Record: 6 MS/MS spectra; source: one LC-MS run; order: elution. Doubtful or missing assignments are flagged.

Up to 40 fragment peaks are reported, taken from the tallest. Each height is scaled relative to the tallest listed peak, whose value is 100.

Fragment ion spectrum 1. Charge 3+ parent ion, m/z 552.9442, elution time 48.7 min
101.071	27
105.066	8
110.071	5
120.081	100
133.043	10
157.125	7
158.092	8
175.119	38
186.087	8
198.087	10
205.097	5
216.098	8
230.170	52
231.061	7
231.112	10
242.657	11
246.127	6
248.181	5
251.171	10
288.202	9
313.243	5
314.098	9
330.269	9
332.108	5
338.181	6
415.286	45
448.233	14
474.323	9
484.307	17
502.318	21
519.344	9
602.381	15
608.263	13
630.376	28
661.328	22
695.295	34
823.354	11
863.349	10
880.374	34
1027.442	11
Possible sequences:
1. K[+229.1629]GSQFGQSC[+57.0215]C[+57.0215]LR (90%)
2. [+229.1629]-KGSQFGQSC[+57.0215]C[+57.0215]LR (5%)
The site of the modification is ambiguous.
Explained peaks (top candidate):
- 175.119: y1+
- 288.202: y2+
- 448.233: y3+
- 608.263: y4+
- 695.295: y5+
- 823.354: y6+
- 880.374: y7+
- 1027.442: y8+
- 415.286: b2+
- 502.318: b3+
- 630.376: b4+
- 158.092: y1-NH3+
- 863.349: y7-NH3+
- 484.307: b3-H2O+
- 242.657: b3-H2O++
- 330.269: a1+
- 474.323: a3+
- 602.381: a4+
- 186.087: internal GQ
- 198.087: internal SQ-H2O
- 205.097: internal FG
- 216.098: internal SQ
- 101.071: imm. Q
- 120.081: imm. F
- 133.043: imm. C(cam)
- 230.170: tag ion

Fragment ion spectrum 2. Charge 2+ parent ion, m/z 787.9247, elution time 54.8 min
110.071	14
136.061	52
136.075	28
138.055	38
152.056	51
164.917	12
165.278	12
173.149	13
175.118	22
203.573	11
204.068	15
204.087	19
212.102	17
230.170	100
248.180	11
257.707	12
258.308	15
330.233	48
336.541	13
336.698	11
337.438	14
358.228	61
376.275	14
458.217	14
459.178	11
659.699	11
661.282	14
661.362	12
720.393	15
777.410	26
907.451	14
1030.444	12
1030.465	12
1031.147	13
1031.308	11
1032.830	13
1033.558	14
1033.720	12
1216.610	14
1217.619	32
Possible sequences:
1. [+229.1629]-QPNVEGPC[+57.0215]SK[+229.1629] as its M+1 isotope (70%)
2. something unlisted (30%)
Explained peaks:
- 376.275: y1+
- 720.393: y4+
- 777.410: y5+
- 1216.610: y9+
- 358.228: b1+
- 330.233: a1+
- 230.170: tag ion
- 1217.619: y9+ iso1

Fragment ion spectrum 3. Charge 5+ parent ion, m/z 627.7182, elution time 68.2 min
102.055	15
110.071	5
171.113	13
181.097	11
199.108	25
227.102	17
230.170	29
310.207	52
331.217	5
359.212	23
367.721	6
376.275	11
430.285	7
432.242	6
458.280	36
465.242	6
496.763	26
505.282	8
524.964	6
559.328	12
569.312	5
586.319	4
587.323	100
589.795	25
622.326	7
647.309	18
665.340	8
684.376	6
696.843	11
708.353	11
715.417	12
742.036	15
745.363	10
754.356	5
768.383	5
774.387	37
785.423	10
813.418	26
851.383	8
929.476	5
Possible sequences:
1. [+229.1629]-EVEPEPTEEK[+229.1629]DVDADEEDSRK[+229.1629] as its M+1 isotope (99%)
Explained peaks:
- 376.275: y1+
- 310.207: y3++
- 367.721: y4++
- 432.242: y5++
- 496.763: y6++
- 589.795: y8++
- 647.309: y9++
- 696.843: y10++
- 754.356: y11++
- 622.326: y12+++
- 665.340: y13+++
- 708.353: y14+++
- 742.036: y15+++
- 774.387: y16+++
- 359.212: b1+
- 458.280: b2+
- 587.323: b3+
- 684.376: b4+
- 813.418: b5+
- 569.312: b3-H2O+
- 331.217: a1+
- 430.285: a2+
- 559.328: a3+
- 785.423: a5+
- 171.113: internal PT-CO
- 181.097: internal PT-H2O
- 199.108: internal PT
- 227.102: internal EP
- 929.476: internal PTEEK[+229.1629]D
- 102.055: imm. E
- 230.170: tag ion

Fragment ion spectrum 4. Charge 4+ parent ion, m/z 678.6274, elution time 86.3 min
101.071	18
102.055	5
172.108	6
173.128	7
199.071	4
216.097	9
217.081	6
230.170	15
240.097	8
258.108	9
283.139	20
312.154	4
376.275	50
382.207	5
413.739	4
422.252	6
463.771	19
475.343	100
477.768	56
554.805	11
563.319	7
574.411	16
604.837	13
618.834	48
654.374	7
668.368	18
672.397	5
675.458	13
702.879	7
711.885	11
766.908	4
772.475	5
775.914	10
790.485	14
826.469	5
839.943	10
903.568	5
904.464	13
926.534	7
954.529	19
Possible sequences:
1. [+229.1629]-RGAGTPGQPGQVSQQELDTVVK[+229.1629] as its M+1 isotope (99%)
Explained peaks:
- 376.275: y1+
- 475.343: y2+
- 574.411: y3+
- 675.458: y4+
- 790.485: y5+
- 903.568: y6+
- 672.397: b5+
- 826.469: b7+
- 413.739: b7++
- 954.529: b8+
- 477.768: b8++
- 554.805: b10++
- 618.834: b11++
- 668.368: b12++
- 711.885: b13++
- 775.914: b14++
- 839.943: b15++
- 904.464: b16++
- 772.475: y5-H2O+
- 702.879: b13-H2O++
- 766.908: b14-H2O++
- 926.534: a8+
- 199.071: internal DT-H2O
- 216.097: internal SQ
- 217.081: internal DT
- 240.097: internal QE-H2O
- 258.108: internal QE
- 283.139: internal PGQ
- 382.207: internal PGQV
- 101.071: imm. Q
- 102.055: imm. E
- 230.170: tag ion

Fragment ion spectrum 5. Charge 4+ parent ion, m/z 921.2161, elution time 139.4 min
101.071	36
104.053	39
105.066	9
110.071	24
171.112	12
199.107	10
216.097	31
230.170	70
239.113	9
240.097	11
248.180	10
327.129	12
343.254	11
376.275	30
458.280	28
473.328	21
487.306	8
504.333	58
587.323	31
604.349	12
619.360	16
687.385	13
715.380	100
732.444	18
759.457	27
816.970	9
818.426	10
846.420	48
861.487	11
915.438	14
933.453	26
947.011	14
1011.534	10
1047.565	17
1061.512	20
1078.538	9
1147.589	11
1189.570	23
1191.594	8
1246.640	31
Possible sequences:
1. [+229.1629]-LDEQMSQQPTGSQEMEDLK[+229.1629]WELDQK[+229.1629] as its M+1 isotope (99%)
Explained peaks:
- 376.275: y1+
- 504.333: y2+
- 619.360: y3+
- 732.444: y4+
- 861.487: y5+
- 1047.565: y6+
- 759.457: y8++
- 816.970: y9++
- 947.011: y11++
- 1011.534: y12++
- 1147.589: y15++
- 1246.640: y17++
- 343.254: b1+
- 458.280: b2+
- 587.323: b3+
- 715.380: b4+
- 846.420: b5+
- 933.453: b6+
- 1061.512: b7+
- 1189.570: b8+
- 487.306: y2-NH3+
- 915.438: b6-H2O+
- 687.385: a4+
- 818.426: a5+
- 171.112: internal PT-CO
- 199.107: internal PT
- 216.097: internal SQ
- 101.071: imm. Q
- 104.053: imm. M
- 230.170: tag ion

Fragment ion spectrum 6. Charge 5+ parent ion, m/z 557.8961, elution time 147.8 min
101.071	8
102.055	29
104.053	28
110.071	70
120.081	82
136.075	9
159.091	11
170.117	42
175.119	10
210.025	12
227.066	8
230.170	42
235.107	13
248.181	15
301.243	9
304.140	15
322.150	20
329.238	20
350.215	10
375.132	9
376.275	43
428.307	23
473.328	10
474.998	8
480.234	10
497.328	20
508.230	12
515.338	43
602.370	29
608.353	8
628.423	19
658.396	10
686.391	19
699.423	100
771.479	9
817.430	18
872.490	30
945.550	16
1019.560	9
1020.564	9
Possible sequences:
1. [+229.1629]-VVSLEDFMENLAPSHWPPEK[+229.1629] as its M+2 isotope (99%)
Explained peaks:
- 376.275: y1+
- 602.370: y3+
- 699.423: y4+
- 350.215: y4++
- 817.430: y12++
- 329.238: b1+
- 428.307: b2+
- 515.338: b3+
- 628.423: b4+
- 872.490: b6+
- 1019.560: b7+
- 497.328: b3-H2O+
- 301.243: a1+
- 304.140: internal PSH-H2O
- 322.150: internal PSH
- 375.132: internal MEN
- 508.230: internal PSHW
- 102.055: imm. E
- 104.053: imm. M
- 110.071: imm. H
- 120.081: imm. F
- 159.091: imm. W
- 230.170: tag ion
- 1020.564: b7+ iso1

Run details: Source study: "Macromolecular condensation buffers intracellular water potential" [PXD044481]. Sampled organism(s): Mus musculus. Recorded for this sample: material: primary lung fibroblasts; tmt channels: control, hypoosmotic, hyperosmotic, low temperature, high temperature (duplicates) mixed in one run. The enzyme used for digestion was trypsin. Recorded with HCD fragmentation (instrument: Q Exactive).